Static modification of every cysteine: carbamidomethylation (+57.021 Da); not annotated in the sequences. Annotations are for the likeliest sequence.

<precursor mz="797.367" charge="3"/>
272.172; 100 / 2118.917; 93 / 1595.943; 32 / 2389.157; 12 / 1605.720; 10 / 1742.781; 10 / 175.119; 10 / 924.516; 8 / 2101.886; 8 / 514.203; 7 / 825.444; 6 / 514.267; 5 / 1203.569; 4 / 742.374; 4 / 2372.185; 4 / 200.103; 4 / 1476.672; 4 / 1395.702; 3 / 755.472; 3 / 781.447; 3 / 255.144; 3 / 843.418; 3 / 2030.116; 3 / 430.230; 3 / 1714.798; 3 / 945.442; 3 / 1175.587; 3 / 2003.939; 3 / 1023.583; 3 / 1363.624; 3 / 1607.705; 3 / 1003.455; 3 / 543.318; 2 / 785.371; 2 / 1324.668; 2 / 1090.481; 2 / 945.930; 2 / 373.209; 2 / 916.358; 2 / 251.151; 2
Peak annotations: y1 at 175.119 | y2-NH3 at 255.144 | y2 at 272.172 | internal HFND at 514.203 | b4 at 514.267 | b6 at 742.374 | y6 at 785.371 | b7 at 843.418 | b15^2 at 945.442 | b8 at 1003.455 | b9 at 1090.481 | b10 at 1203.569 | b12 at 1476.672 | b13 at 1605.720 | a14 at 1714.798 | b14 at 1742.781 | b17-NH3 at 2101.886 | b17 at 2118.917
Best hit: RLEDEVTCSICIEHFNDPR (weak, 50%); else RLEDEVTCSLCIEHFNDPR (weak, 50%)
Measured neutral mass: 2389.079 Da

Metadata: Species sampled: Nematostella vectensis. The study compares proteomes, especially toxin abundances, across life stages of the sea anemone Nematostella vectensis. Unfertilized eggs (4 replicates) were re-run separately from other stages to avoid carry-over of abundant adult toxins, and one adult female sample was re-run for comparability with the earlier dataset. Protease used: trypsin. MS instrument: Q Exactive. The peak lists were processed by MaxQuant, which moves fragments of known charge to their 1+ m/z.